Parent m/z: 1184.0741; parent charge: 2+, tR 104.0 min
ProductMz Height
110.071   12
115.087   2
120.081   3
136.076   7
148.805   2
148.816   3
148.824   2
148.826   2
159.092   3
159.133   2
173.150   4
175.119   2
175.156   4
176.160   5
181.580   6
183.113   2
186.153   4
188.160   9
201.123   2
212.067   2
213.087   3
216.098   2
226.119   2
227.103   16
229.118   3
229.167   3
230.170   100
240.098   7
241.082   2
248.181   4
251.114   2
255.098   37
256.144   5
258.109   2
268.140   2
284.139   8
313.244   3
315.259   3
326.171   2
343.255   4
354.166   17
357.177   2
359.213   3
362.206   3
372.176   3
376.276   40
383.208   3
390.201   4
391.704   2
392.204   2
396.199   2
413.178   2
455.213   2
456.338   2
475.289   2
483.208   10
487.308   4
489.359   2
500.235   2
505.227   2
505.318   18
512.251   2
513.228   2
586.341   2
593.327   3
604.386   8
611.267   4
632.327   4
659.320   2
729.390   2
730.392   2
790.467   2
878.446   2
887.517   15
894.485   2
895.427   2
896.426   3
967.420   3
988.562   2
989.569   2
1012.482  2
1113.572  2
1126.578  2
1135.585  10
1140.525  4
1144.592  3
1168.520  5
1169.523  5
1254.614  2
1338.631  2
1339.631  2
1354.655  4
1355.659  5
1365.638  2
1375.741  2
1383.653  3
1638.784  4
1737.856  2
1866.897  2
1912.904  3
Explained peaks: W immonium = 159.092 | intact tag = 230.170 | b2-H3PO4 = 255.098 | b3-H3PO4 = 354.166 | internal VEQ = 357.177 | y1 = 376.276 | internal PWV = 383.208 | b4-H3PO4 = 483.208 | y2-H2O = 487.308 | y2 = 505.318 | internal PWVE = 512.251 | y3 = 604.386 | b5-H3PO4 = 611.267 | y4 = 790.467 | y5 = 887.517 | b7-H3PO4 = 895.427 | y6 = 988.562 | b10-H3PO4 = 1168.520 | b10-H3PO4 M+1 = 1169.523
Ranked matches:
1. [+42.0106]-T[+79.9663]EVEQQRGSELTPWVEK[+229.1629] - 0.98
PTMs: acetylation on the N-terminus, phosphorylation on T1 and a TMT 6/10/11-plex tag on K17 | Formula: C97[13C]4H161N25[15N]O37P | Calculated mass: 2366.1358 Da | Mass error: -0.9 ppm | Intensity explained: 52% | Bonds covered: 6 of 16 | Protein match: Replication factor C subunit 3, putative (PF3D7_1463200, Q8IKK4) | Protein positions: 2-18 | Taxon: Plasmodium falciparum | Measured neutral mass: 2366.134 Da

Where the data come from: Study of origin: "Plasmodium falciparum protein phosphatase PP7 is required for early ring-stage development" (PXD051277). The sample material stems from Plasmodium falciparum 3D7. Sample details: strain: 3D7 DiCre PP7-HA:loxP; material: schizonts (saponin-lysed parasite pellet); medium: RPMI 1640 with Albumax II in human erythrocytes; extract: SMOAC phosphopeptide enrichment, basic reversed-phase fractionation; tmt channels: vehicle (DMSO) vs rapamycin-induced PP7 disruption, 5 each; fraction: fraction 4. Digestion enzyme: trypsin. The mass spectrometer used was Orbitrap Eclipse, with HCD as the fragmentation method.